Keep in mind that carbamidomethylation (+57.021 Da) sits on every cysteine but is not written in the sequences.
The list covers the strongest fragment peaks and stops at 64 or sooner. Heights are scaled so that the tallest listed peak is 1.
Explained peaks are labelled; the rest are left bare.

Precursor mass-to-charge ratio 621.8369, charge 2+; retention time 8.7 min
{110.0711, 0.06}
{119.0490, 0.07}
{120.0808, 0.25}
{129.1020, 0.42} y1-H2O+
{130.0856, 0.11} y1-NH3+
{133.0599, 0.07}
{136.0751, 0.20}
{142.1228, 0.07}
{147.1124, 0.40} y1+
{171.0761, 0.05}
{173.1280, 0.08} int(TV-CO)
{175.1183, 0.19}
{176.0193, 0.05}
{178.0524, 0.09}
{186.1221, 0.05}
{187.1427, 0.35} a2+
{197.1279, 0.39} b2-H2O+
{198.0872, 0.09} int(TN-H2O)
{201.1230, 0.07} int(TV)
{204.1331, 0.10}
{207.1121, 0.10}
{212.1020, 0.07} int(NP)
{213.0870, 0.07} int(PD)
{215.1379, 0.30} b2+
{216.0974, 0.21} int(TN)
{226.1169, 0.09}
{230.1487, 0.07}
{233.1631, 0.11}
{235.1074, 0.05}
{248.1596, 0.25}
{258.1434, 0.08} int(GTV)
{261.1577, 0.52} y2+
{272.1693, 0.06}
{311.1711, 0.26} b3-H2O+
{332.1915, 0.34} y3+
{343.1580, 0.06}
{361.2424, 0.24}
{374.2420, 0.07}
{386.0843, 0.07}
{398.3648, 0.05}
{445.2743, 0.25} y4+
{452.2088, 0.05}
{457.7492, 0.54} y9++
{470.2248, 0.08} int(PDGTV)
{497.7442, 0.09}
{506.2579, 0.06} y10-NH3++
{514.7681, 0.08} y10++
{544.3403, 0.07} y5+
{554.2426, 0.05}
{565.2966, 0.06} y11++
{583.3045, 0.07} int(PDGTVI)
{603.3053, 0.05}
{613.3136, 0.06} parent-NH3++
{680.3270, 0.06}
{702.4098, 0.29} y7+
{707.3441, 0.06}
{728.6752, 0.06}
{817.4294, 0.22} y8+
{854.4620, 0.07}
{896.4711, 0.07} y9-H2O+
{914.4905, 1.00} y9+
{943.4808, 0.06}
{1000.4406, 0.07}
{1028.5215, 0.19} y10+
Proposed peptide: LTNPDGTVIANK
Certainty: almost certain
PTMs: none
Elemental formula: C53H91N15O19
Calculated mass: 1241.6616 Da
Matched intensity: 69%
Bonds covered: 10 of 11
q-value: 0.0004
Source protein: SH3 domain-containing protein (docD, Q54PB7)
Precursor neutral mass: 1241.659 Da
Order taken from the database: G6-T7

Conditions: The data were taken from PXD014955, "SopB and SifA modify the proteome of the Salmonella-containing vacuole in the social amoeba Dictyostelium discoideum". The study covers Dictyostelium discoideum and Salmonella enterica subsp. enterica serovar Typhimurium str. 14028S. Sample conditions: fraction: gel slice 3. Peptides were generated by digestion with trypsin. Mass spectrometer: Q Exactive. Fragmentation method: HCD.